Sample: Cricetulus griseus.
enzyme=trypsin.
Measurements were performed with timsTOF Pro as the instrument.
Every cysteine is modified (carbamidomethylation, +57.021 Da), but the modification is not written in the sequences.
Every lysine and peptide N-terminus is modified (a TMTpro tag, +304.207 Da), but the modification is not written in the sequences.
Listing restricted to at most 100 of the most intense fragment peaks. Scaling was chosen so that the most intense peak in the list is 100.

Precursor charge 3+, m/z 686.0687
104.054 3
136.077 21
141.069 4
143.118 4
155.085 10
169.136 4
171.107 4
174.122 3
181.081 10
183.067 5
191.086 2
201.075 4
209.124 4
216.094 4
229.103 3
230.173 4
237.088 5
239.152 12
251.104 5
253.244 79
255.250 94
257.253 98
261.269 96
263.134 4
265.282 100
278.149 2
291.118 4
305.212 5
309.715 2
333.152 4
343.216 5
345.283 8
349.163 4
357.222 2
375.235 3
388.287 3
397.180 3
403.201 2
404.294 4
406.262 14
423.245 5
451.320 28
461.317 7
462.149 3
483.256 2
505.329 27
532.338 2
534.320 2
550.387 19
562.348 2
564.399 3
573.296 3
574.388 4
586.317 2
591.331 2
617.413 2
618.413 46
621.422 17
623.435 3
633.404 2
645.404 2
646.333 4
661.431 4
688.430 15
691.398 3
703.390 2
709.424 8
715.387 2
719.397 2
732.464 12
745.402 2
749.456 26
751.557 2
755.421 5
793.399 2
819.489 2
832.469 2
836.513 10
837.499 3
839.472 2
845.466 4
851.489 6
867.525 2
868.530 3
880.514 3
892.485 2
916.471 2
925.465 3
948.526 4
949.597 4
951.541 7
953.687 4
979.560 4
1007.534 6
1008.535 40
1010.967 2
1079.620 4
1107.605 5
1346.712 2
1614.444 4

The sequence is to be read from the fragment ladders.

With a charge of 3+, the precursor at m/z 686.0687 amounts to 2055.184 Da as a neutral molecule.

y series, C-terminal end first, starting from the mass of water plus a proton (19.018):
y1 451.320: +432.302 = K(+304.21)
y2 550.387: +99.067 = V
y3 621.422: +71.035 = A
y5 836.513: +215.091 = perhaps N + T, or Q + S (order unknown)
y6 949.597: +113.084 = L/I
From the end of the y ladder to the whole peptide (MH+): 1106.59 = a gap, left open

b series | from N-terminus | start H+ (1.007):
b1 406.262: +405.255 = T with the terminal +304.21
b2 505.329: +99.067 = V
b3 618.413: +113.084 = L/I
b4 749.456: +131.043 = M
b? 1008.535: +259.079 = a gap, left open
b? 1107.605: +99.070 = V

Combined: TVLM[259.079 Da]VL[215.091 Da]AVK. These steps give only the mass of each gap. Leu and Ile weigh the same, so both are written L.

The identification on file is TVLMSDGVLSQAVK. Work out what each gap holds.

SDG accounts for the 259.079 gap (calc. 259.080).
SQ accounts for the 215.091 gap (calc. 215.091).
Calculated mass 2055.190 Da; observed 2055.184 Da.

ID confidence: almost certain
Explained peaks:
  451.320 y1
  550.387 y2
  621.422 y3
  836.513 y5
  949.597 y6
  406.262 b1
  505.329 b2
  618.413 b3
  749.456 b4
  1008.535 b7
  1107.605 b8
  732.464 y4-NH3
  819.489 y5-NH3
  104.054 immonium M
  305.212 whole tag